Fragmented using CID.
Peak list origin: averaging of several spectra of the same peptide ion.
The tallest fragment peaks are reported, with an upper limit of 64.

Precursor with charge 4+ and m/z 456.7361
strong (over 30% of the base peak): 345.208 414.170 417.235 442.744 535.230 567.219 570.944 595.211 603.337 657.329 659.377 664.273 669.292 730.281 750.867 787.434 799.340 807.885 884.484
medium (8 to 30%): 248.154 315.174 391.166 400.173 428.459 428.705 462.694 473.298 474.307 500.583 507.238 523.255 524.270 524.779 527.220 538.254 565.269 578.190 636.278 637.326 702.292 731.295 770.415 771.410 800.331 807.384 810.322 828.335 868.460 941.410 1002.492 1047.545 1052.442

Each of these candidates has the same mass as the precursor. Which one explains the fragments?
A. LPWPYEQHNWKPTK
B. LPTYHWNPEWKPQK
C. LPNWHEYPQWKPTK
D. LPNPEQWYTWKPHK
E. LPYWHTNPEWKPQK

Option: C; peptide: LPNWHEYPQWKPTK. b and y ion matches: 7 for A, 2 for B, 13 for C, 4 for D and 2 for E.

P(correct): 99%
Assignments:
  248.154 y2
  345.208 y3
  428.459 y13^4
  428.705 y13^4+i
  442.744 y7^2
  473.298 y4
  474.307 y4+i
  500.583 y11^3
  524.270 y8^2
  524.779 y8^2+i
  527.220 int HEYP
  535.230 int PNWH
  567.219 int NWHE
  570.944 y13^3
  637.326 int PQWKP
  657.329 y10^2
  659.377 y5
  664.273 int PNWHE
  770.415 y6-NH3
  787.434 y6
  807.384 y12^2
  807.885 y12^2+i
  884.484 y7
  1047.545 y8